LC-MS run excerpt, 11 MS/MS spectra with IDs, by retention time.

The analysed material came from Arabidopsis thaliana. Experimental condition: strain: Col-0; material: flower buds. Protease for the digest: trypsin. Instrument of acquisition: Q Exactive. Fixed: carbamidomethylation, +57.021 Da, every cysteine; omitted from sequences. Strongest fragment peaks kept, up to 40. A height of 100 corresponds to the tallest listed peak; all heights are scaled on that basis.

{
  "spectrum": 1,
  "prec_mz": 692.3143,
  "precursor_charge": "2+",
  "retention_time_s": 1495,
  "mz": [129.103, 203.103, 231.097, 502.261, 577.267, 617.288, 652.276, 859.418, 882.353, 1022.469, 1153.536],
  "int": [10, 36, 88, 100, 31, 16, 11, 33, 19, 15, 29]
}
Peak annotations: 502.261 = y5; 617.288 = y6; 859.418 = y8; 1153.536 = y10; 577.267 = y10^2; 231.097 = b2; 129.103 = y1-18; 203.103 = a2
Peptide: TEMYNKDPNGSK
P(correct): 90%
Share of listed intensity explained: 89%

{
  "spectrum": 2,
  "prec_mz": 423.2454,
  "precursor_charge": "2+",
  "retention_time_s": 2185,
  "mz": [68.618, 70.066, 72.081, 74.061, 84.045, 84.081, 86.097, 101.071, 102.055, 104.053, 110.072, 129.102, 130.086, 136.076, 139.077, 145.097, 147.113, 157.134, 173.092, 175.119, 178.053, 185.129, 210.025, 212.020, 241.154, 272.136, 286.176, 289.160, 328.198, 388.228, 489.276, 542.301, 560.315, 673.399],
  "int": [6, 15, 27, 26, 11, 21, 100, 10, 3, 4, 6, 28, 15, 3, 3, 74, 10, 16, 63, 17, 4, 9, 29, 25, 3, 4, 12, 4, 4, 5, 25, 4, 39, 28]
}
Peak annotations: 175.119 = y1; 289.160 = y2; 388.228 = y3; 489.276 = y4; 560.315 = y5; 673.399 = y6; 173.092 = b2; 286.176 = b3; 272.136 = y2-17; 542.301 = y5-18; 328.198 = y6-18^2; 74.061 = a1; 145.097 = a2; 157.134 = int. AL-28; 185.129 = int. AL; 72.081 = immonium V; 86.097 = immonium L/I
Peptide: TALATVNR
P(correct): 99%
Share of listed intensity explained: 70%

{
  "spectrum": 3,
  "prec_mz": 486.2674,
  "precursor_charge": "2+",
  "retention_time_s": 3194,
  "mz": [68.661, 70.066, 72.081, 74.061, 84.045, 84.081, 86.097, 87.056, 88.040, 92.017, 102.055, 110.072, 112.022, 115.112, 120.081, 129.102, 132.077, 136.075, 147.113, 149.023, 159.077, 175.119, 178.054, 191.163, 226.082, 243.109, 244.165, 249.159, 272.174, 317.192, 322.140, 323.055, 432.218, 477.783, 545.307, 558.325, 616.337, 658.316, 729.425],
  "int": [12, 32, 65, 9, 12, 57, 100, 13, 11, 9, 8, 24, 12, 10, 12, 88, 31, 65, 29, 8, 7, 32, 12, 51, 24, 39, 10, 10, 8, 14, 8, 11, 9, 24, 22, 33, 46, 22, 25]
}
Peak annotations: 175.119 = y1; 317.192 = y3; 432.218 = y4; 545.307 = y5; 616.337 = y6; 729.425 = y7; 243.109 = b2; 226.082 = b2-17; 87.056 = a1; 84.045 = immonium Q-17; 86.097 = immonium L/I; 88.040 = immonium D
Peptide: NQIALDAAR
P(correct): 99%
Share of listed intensity explained: 34%

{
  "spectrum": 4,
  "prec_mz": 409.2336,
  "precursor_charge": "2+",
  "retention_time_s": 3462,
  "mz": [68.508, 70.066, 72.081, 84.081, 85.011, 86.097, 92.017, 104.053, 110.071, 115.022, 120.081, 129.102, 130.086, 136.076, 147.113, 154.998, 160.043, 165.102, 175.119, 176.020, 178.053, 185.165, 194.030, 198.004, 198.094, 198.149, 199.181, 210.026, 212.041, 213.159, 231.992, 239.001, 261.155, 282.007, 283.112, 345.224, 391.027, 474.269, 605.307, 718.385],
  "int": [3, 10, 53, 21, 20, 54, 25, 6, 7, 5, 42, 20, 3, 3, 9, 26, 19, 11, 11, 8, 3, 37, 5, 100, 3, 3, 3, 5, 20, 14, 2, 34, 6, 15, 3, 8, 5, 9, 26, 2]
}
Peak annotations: 175.119 = y1; 345.224 = y3; 474.269 = y4; 605.307 = y5; 718.385 = y6; 213.159 = b2; 185.165 = a2; 72.081 = immonium V; 86.097 = immonium L/I; 104.053 = immonium M
Peptide: VLMEAVR
P(correct): 90%
Share of listed intensity explained: 33%

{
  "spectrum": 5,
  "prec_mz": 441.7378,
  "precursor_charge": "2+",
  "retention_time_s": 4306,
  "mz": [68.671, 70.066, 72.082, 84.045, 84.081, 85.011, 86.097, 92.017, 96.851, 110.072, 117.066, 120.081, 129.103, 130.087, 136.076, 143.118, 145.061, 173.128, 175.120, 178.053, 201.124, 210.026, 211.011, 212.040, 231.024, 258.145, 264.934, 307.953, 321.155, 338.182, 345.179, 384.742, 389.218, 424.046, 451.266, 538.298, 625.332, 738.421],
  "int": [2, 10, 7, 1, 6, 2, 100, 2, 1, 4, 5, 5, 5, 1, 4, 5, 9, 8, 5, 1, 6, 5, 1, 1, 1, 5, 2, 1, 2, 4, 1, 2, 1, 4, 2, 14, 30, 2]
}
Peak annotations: 175.120 = y1; 338.182 = y2; 451.266 = y3; 538.298 = y4; 625.332 = y5; 738.421 = y6; 145.061 = b2; 258.145 = b3; 345.179 = b4; 321.155 = y2-17; 389.218 = y7-18^2; 117.066 = a2; 173.128 = int. LS-28; 201.124 = int. LS; 86.097 = immonium L/I; 136.076 = immonium Y
Peptide: SGLSSLYR
P(correct): 99%
Share of listed intensity explained: 74%

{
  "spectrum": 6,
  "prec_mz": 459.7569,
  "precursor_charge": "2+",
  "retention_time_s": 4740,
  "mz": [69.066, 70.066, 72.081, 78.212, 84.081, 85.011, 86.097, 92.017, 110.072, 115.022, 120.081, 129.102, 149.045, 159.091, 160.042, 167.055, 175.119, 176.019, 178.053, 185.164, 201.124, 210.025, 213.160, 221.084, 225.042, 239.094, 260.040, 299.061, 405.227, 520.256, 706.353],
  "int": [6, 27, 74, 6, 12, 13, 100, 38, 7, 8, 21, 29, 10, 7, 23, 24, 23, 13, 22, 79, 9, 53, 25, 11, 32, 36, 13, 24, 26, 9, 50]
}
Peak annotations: 175.119 = y1; 405.227 = y3; 520.256 = y4; 706.353 = y6; 213.160 = b2; 185.164 = a2; 201.124 = int. LS; 72.081 = immonium V; 86.097 = immonium L/I
Peptide: VLSVDMVR
P(correct): 95%
Share of listed intensity explained: 47%

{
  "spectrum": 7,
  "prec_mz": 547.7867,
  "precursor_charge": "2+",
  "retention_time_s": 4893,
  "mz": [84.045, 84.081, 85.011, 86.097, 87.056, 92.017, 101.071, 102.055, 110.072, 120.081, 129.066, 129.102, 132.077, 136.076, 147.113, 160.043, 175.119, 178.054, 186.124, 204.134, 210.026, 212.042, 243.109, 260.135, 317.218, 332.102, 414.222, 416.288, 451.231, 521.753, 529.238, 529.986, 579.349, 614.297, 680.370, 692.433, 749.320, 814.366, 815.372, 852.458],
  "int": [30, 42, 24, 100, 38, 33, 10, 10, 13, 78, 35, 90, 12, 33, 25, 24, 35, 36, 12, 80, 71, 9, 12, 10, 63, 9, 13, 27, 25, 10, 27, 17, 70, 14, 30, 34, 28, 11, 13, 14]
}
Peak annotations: 147.113 = y1; 204.134 = y2; 317.218 = y3; 416.288 = y4; 579.349 = y5; 692.433 = y6; 852.458 = y7; 129.066 = b2; 243.109 = b3; 129.102 = y1-18; 186.124 = y2-18; 101.071 = a2; 332.102 = int. GNC; 84.081 = immonium K-17; 86.097 = immonium L/I; 87.056 = immonium N; 136.076 = immonium Y
Peptide: AGNCLYVLGK
P(correct): 99%
Share of listed intensity explained: 55%
Another precursor seems to contribute: NREEVGEFTKFER/3 at m/z 547.61, with 175.119 = y1; 451.231 = y3; 529.238 = b4; 680.370 = y5; 814.366 = b7

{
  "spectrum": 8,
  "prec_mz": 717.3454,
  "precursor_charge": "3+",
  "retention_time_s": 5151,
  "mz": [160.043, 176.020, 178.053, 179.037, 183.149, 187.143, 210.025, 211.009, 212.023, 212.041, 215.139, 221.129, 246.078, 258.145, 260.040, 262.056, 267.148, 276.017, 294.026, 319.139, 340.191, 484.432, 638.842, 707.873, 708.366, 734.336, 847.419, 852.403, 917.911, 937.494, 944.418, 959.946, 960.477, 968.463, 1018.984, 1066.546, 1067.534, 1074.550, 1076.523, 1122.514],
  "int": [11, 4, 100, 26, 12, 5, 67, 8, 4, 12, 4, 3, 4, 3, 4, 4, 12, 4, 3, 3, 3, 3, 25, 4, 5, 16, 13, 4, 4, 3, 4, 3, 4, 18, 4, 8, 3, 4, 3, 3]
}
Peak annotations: 734.336 = y6; 847.419 = y7; 1074.550 = y9; 852.403 = y14^2; 917.911 = y15^2; 968.463 = y16^2; 1018.984 = y17^2; 215.139 = b2; 258.145 = y2-17; 959.946 = y16-17^2; 187.143 = a2
Peptide: LTTMEENEKNLLSEENQK
P(correct): 90%
Share of listed intensity explained: 18%

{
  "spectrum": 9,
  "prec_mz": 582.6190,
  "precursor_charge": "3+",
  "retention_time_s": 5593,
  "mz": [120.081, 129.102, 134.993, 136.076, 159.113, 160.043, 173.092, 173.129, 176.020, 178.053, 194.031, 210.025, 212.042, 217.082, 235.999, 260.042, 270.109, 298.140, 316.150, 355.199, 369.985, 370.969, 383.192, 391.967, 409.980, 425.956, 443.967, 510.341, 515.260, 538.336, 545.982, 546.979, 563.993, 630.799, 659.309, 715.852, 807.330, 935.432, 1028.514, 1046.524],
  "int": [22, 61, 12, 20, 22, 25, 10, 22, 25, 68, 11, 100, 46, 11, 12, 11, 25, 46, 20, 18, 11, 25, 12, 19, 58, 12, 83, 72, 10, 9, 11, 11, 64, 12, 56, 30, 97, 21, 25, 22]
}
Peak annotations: 807.330 = y7; 935.432 = y8; 630.799 = y11^2; 659.309 = y12^2; 715.852 = y13^2; 316.150 = b3; 298.140 = b3-18; 270.109 = int. GPD; 383.192 = int. LGPD
Peptide: DSLLGPDIKPDDSMSR
P(correct): 90%
Share of listed intensity explained: 26%

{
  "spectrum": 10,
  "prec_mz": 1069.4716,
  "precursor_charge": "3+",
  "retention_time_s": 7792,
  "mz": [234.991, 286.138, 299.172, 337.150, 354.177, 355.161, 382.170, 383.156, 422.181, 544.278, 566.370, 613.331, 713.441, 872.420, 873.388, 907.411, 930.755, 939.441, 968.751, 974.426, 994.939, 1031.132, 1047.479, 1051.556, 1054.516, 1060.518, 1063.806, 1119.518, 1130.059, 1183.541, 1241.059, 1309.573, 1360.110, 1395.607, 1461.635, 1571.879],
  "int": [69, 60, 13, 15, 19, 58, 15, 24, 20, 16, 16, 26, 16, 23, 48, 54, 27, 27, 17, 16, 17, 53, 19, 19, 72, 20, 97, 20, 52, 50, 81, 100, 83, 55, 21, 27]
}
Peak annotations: 1054.516 = y8; 939.441 = y15^2; 1183.541 = y19^2; 1241.059 = y20^2; 1309.573 = y21^2; 1360.110 = y22^2; 1395.607 = y23^2; 974.426 = y24^3; 1031.132 = y26^3; 286.138 = b3; 1063.806 = p-17^3
Peptide: DGLMATHDEETENFFRGSDVHCILCPR
P(correct): 90%
Share of listed intensity explained: 51%

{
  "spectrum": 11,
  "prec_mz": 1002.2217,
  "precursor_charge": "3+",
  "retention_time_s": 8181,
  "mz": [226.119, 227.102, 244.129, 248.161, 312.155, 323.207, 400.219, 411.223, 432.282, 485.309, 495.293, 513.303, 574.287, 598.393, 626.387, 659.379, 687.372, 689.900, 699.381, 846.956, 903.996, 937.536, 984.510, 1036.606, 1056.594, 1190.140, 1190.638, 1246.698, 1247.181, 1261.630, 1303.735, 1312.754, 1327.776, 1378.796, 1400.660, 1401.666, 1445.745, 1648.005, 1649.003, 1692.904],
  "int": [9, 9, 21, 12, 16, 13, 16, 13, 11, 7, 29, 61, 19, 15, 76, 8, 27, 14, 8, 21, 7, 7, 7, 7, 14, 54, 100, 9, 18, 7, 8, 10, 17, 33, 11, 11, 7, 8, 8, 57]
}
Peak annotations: 248.161 = y2; 432.282 = y4; 1056.594 = y10; 1378.796 = y13; 689.900 = y13^2; 1692.904 = y16; 846.956 = y16^2; 1190.140 = y22^2; 400.219 = b4; 513.303 = b5; 626.387 = b6; 937.536 = b9; 1036.606 = b10; 1312.754 = b12; 495.293 = b5-18; 244.129 = a3; 485.309 = a5; 598.393 = a6; 227.102 = int. PE; 312.155 = int. PVD; 323.207 = int. PPK; 411.223 = int. PVDV; 574.287 = int. PVDVY; 687.372 = int. PVDVYL; 1190.638 = y22^2 iso1
Peptide: GVDKLIPVDVYLPGCPPKPEAVIDAITK
P(correct): 90%
Share of listed intensity explained: 82%